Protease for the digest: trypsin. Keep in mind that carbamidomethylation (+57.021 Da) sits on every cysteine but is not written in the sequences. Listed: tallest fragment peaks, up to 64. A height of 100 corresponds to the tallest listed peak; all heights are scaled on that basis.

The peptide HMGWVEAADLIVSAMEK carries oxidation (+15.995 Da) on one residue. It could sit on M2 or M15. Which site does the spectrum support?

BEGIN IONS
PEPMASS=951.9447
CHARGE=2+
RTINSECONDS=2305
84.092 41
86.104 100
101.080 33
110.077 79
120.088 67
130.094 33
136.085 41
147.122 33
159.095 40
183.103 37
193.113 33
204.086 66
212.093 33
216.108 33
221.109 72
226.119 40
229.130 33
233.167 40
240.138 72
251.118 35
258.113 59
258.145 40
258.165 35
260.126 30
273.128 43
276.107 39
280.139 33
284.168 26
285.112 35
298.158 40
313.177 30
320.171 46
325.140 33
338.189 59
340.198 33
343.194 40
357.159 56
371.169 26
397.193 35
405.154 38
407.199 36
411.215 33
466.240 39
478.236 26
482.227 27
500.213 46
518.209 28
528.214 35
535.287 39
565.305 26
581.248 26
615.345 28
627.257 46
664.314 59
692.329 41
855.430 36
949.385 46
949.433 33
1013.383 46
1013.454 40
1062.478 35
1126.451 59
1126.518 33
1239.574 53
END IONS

The modified residue is M2: HM[+15.9949]GWVEAADLIVSAMEK. y6 at 664.314, b9 at 1013.383 and b11 at 1239.574 can be matched with the modification on M2, but not with it on M15.

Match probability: 0.99
Peaks accounted for: 407.20 y3 | 478.24 y4 | 664.31 y6 | 285.11 b2 | 528.21 b4 | 627.26 b5 | 1013.38 b9 | 1126.52 b10 | 1239.57 b11 | 258.15 y2-H2O | 565.31 y11-H2O++ | 221.11 b2-CH4SO | 692.33 b6-CH4SO | 949.43 b9-CH4SO | 500.21 a4 | 159.10 imm W